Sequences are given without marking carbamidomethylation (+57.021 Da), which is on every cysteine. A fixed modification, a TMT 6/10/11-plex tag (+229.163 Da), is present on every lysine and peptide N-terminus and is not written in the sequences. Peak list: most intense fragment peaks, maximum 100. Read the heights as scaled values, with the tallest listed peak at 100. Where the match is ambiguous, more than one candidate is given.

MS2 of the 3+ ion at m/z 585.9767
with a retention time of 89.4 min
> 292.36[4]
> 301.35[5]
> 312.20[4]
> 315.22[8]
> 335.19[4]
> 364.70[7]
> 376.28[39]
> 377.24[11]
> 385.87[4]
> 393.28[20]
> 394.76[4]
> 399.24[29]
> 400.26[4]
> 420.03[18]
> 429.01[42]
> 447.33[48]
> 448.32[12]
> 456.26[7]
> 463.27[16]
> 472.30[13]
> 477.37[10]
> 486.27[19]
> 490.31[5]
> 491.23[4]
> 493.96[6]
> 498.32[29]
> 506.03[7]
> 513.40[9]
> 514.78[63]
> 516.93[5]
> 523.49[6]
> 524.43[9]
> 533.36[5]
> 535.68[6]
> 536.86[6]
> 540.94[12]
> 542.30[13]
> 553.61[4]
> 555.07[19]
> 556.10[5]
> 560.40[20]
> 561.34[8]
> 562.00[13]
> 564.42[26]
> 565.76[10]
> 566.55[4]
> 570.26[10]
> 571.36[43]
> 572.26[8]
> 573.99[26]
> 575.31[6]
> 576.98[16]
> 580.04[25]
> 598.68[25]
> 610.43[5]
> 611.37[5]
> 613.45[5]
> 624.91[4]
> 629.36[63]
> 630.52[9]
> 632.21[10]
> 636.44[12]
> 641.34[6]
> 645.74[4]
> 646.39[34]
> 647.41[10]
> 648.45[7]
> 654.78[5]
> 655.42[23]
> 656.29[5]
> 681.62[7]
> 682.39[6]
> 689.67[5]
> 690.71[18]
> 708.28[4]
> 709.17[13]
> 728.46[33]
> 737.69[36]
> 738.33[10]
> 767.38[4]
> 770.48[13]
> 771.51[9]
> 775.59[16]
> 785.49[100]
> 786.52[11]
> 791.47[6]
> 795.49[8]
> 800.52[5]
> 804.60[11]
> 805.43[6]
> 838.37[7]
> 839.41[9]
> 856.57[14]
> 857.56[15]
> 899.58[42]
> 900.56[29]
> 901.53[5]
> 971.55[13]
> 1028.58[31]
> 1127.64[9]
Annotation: {"312.20": "y2+ +HR", "399.24": "y3+ +S", "498.32": "y4+ +V", "629.36": "y5+ +M", "542.30": "b3+ +LAQ", "613.45": "b4+ +A", "1127.64": "b9+", "564.42": "b9++", "791.47": "b13++", "611.37": "y5-H2O+", "524.43": "b3-H2O+", "315.22": "y5++ or a1+", "393.28": "y7++ or b6++", "477.37": "b7-H2O++ or y8-H2O++", "486.27": "y8++ or b7++", "514.78": "y9++ or b8++", "728.46": "y6+ or b5+", "785.49": "y7+ or b6+", "971.55": "y8+ or b7+", "1028.58": "y9+ or b8+", "580.04": "parent-H2O+++", "400.26": "y3+ isotope", "630.52": "y5+ isotope"}
Matches:
#1 LAQAN[Deamidated]GWGVMVSHR | 0.99
Theoretical neutral mass: 1754.9089 Da
Explained intensity: 36%
Backbone bonds with an ion: 7 of 13
Precursor neutral mass: 1754.908 Da
Residues whose order the peaks leave open: L1-Q3, N5-V9

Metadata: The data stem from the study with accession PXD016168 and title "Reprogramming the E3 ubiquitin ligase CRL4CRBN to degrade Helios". Material from Homo sapiens was analysed. The sample: run type: fraction series; strain: Jurkat; material: cells; health: T-cell acute lymphoblastic leukemia cell line; time: 4 hours; tmt channels: vehicle (DMSO) x3, ALV1 1 µM, ALV2 1 µM; fraction: 10. Cleavage enzyme: trypsin. Peptides were fragmented with CID and the spectra were recorded on Orbitrap Fusion Lumos. Low-resolution MS/MS; allow 0.5 m/z on fragment masses.